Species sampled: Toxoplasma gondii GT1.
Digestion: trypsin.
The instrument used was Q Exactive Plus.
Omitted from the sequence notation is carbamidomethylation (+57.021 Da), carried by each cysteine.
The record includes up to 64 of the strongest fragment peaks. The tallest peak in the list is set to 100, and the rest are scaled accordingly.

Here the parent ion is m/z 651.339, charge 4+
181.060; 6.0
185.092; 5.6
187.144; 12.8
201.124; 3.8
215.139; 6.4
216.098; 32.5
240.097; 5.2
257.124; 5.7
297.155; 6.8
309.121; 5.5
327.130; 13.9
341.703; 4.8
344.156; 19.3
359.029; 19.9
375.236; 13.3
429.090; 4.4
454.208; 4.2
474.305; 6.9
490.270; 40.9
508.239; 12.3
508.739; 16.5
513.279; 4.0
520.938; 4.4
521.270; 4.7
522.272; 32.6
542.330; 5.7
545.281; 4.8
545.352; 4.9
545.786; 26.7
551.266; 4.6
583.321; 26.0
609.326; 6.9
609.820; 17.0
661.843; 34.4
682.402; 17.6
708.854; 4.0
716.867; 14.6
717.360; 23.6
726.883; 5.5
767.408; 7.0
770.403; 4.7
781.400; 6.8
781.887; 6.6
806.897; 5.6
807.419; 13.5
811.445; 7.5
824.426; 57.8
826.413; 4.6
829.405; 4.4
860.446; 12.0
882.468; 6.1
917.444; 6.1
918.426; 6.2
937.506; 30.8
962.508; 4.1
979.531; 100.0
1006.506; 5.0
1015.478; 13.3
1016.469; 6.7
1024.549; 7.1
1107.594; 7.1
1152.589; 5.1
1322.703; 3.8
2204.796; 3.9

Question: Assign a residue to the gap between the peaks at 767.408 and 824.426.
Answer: Observed difference: 57.018. Matching residue: glycine (G). Residue mass: 57.021.

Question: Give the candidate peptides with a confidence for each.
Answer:
1. KPAQSAPSGLSQQSQQPAEHAVSLR (confidence 0.99)

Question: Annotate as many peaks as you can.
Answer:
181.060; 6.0 ?
185.092; 5.6 PS internal
187.144; 12.8 ?
201.124; 3.8 LS internal
215.139; 6.4 ?
216.098; 32.5 QS internal
240.097; 5.2 ?
257.124; 5.7 QQ internal
297.155; 6.8 PAQ internal
309.121; 5.5 ?
327.130; 13.9 ?
341.703; 4.8 y6^2
344.156; 19.3 SQQ internal
359.029; 19.9 ?
375.236; 13.3 y3
429.090; 4.4 ?
454.208; 4.2 ?
474.305; 6.9 y4
490.270; 40.9 y9^2
508.239; 12.3 ?
508.739; 16.5 ?
513.279; 4.0 ?
520.938; 4.4 ?
521.270; 4.7 ?
522.272; 32.6 ?
542.330; 5.7 ?
545.281; 4.8 ?
545.352; 4.9 ?
545.786; 26.7 y10-17^2
551.266; 4.6 ?
583.321; 26.0 b6
609.326; 6.9 y11-18^2
609.820; 17.0 y11-17^2
661.843; 34.4 y12^2
682.402; 17.6 y6
708.854; 4.0 ?
716.867; 14.6 y13-18^2
717.360; 23.6 y13-17^2
726.883; 5.5 ?
767.408; 7.0 b8
770.403; 4.7 ?
781.400; 6.8 y14-17^2
781.887; 6.6 ?
806.897; 5.6 ?
807.419; 13.5 ?
811.445; 7.5 y7
824.426; 57.8 b9
826.413; 4.6 ?
829.405; 4.4 ?
860.446; 12.0 ?
882.468; 6.1 y8
917.444; 6.1 ?
918.426; 6.2 ?
937.506; 30.8 b10
962.508; 4.1 y9-17
979.531; 100.0 y9
1006.506; 5.0 ?
1015.478; 13.3 ?
1016.469; 6.7 ?
1024.549; 7.1 b11
1107.594; 7.1 y10
1152.589; 5.1 b12
1322.703; 3.8 y12
2204.796; 3.9 ?

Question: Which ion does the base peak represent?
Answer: m/z 979.531, ion y9, the last 9 residues (PAEHAVSLR), charge 1+.

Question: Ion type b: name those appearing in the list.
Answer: b6, b8, b9, b10, b11 and b12.

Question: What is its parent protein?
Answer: MORN repeat-containing protein (TGGT1_313290, S7W874), residues 14 to 38.